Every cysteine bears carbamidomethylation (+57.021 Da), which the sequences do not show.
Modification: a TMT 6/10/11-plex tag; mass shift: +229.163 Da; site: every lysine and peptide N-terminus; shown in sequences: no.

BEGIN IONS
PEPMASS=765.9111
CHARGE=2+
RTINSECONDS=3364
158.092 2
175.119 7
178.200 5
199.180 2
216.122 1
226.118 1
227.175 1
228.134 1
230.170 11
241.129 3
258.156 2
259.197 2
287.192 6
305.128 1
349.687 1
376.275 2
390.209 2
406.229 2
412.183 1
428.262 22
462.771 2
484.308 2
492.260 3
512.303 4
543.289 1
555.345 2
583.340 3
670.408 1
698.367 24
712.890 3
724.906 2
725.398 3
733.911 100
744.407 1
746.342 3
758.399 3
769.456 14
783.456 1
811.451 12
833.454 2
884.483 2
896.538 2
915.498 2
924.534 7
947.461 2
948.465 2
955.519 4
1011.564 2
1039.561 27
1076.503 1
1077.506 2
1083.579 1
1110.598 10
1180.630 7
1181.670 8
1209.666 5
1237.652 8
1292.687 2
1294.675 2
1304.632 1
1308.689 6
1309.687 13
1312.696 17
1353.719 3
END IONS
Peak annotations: y1 at 175.119, y4 at 492.260, y7 at 833.454, b1 at 287.192, b3 at 512.303, b4 at 583.340, b5 at 698.367, b6 at 811.451, b7 at 924.534, b8 at 1039.561, b9 at 1110.598, b10 at 1209.666, y1-NH3 at 158.092, y2-CH4SO at 258.156, y2-NH3 at 305.128, y4-CH4SO at 428.262, y5-CH4SO at 543.289, y7-CH4SO at 769.456, y8-CH4SO at 884.483, y9-CH4SO at 955.519, y10-CH4SO at 1083.579, y11-CH4SO at 1180.630, a1 at 259.197, a3 at 484.308, a4 at 555.345, a6 at 783.456, a7 at 896.538, a8 at 1011.564, a10 at 1181.670, p-CH4SO^2+ at 733.911, internal PQAD at 412.183, whole tag at 230.170
Interpretation: GPQADLIDAVM(+15.99)R 99%
Modified residues: oxidation on M11 | Theoretical neutral mass: 1529.8075 Da | Protein: Protein mono-ADP-ribosyltransferase PARP9 (Parp9, Q8CAS9) | Protein's organism: Mus musculus | Observed mass: 1529.808 Da

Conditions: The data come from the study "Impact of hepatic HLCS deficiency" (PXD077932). Source organism: Mus musculus. Recorded for this sample: run type: fraction series; material: liver; genotype: Hlcs floxed; time: 24 h fasted; tmt mix: eGFP-injected control and iCre-injected Hlcs liver knockout; fraction: 17. Cleaved with trypsin. For these measurements the instrument was Orbitrap Fusion Lumos and fragmentation was done by HCD.